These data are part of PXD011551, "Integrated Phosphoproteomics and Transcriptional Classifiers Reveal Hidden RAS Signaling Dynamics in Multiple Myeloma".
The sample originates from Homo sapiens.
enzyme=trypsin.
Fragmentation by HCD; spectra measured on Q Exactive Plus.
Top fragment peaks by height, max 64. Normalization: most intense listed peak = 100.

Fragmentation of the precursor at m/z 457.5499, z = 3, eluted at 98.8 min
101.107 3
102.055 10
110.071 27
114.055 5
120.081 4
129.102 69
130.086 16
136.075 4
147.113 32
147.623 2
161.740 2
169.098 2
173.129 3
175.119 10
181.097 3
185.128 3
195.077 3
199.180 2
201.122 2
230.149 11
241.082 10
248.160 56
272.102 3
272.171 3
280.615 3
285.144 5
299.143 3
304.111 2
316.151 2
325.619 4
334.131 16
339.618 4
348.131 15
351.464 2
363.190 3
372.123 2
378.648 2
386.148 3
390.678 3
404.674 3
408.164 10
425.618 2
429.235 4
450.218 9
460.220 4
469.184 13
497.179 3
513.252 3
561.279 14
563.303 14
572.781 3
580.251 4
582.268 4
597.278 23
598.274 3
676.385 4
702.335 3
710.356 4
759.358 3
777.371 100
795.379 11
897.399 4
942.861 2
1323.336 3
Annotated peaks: 147.113 [y1 +K], 248.160 [y2 +T], 363.190 [y3 +D], 450.218 [y4 +S], 563.303 [y5 +I], 676.385 [y6 +L], 348.131 [b5 2+], 404.674 [b6 2+ +L], 129.102 [y1-H2O], 130.086 [y1-NH3], 230.149 [y2-H2O], 572.781 [y10-H3PO4 2+], 460.220 [b4-H3PO4], 597.278 [b5-H3PO4], 299.143 [b5-H3PO4 2+], 339.618 [b5-NH3 2+], 710.356 [b6-H3PO4], 513.252 [b9-H3PO4 2+], 101.107 [a1], 316.151 [int(ISD)], 429.235 [int(LISD)], 110.071 [immonium H], 120.081 [immonium F]
Interpretation: KS(+79.97)FDHLISDTK
How sure: 0.99
Elemental formula: C57H92N15O22P; Calculated monoisotopic mass: 1369.6279 Da; Matched intensity: 52%; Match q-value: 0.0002; Source protein: Neurofibromin (NF1, P21359); Organism: Homo sapiens; Precursor neutral mass: 1369.628 Da; Stretches of unproven order: K1-H5